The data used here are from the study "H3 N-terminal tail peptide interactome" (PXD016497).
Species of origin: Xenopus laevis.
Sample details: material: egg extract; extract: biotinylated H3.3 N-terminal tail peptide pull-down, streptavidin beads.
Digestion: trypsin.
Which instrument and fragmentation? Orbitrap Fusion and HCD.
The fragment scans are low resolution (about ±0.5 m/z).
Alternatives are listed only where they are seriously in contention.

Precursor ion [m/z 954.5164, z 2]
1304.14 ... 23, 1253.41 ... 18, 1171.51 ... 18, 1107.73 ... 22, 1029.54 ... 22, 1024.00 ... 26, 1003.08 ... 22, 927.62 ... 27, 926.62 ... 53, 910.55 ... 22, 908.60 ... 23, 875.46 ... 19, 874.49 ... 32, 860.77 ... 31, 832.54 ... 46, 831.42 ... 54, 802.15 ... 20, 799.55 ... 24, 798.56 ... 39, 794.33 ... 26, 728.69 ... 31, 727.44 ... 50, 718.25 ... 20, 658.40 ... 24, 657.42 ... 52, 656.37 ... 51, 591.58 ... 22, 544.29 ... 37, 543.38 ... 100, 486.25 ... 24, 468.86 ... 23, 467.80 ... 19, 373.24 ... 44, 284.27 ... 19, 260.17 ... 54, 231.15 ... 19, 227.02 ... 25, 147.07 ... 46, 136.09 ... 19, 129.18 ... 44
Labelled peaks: 147.07 is y1+, 260.17 is y2+, 373.24 is y3+, 486.25 is y4+, 543.38 is y5+, 656.37 is y6+, 727.44 is y7+, 798.56 is y8+, 926.62 is y9+, 860.77 is y15++, 718.25 is b6+, 831.42 is b7+, 908.60 is y9-H2O+, 544.29 is y5+ 13C, 799.55 is y8+ 13C, 927.62 is y9+ 13C
Assignment: STPREFLC[Trioxidation]QAALGLILK
Confidence in the match: strong
Next best: -
Formula: C84H142N22O26S
Monoisotopic mass: 1907.0186 Da
Matched intensity: 52%
Bonds covered: 12 of 16
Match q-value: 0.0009
Taxon: Xenopus laevis